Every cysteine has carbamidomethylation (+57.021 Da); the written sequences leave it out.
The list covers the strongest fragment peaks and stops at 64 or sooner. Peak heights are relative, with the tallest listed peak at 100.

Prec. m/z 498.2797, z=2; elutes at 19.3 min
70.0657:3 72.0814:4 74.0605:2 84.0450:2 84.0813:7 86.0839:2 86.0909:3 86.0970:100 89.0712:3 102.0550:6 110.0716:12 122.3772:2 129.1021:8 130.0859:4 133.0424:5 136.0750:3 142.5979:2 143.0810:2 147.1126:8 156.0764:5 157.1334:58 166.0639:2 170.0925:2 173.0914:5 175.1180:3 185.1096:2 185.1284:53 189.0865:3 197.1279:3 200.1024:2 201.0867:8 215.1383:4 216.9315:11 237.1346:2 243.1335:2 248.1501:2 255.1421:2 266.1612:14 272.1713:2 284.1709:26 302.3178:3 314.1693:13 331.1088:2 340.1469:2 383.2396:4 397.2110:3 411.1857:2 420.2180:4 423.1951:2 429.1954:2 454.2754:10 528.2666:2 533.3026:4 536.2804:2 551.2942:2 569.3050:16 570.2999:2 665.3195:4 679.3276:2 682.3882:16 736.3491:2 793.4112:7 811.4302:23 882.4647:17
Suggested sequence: LAEIDAVHK (0.99)
PTMs: none | Calculated monoisotopic mass: 994.5447 Da | Error: +0.1 ppm | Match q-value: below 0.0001 | Order not fixed by the main ion series: none
Annotation: [(72.0814, "imm. V"), (84.0450, "imm. E-H2O"), (84.0813, "imm. K-NH3"), (86.0970, "imm. L/I"), (102.0550, "imm. E"), (110.0716, "imm. H"), (129.1021, "y1-H2O"), (130.0859, "y1-NH3"), (147.1126, "y1"), (157.1334, "a2"), (173.0914, "internal AE-CO"), (185.1284, "b2"), (201.0867, "internal AE"), (215.1383, "internal EI-CO"), (237.1346, "internal VH"), (243.1335, "internal EI"), (266.1612, "y2-H2O"), (284.1709, "y2"), (314.1693, "b3"), (383.2396, "y3"), (397.2110, "y7-H2O++"), (423.1951, "internal DAVH"), (429.1954, "internal AEID"), (454.2754, "y4"), (551.2942, "y5-H2O"), (569.3050, "y5"), (682.3882, "y6"), (793.4112, "y7-H2O"), (811.4302, "y7"), (882.4647, "y8")]

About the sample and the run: This sample is of Giardia duodenalis assemblage B origin. enzyme=trypsin. Mass spectrometer Q Exactive HF, fragmentation HCD.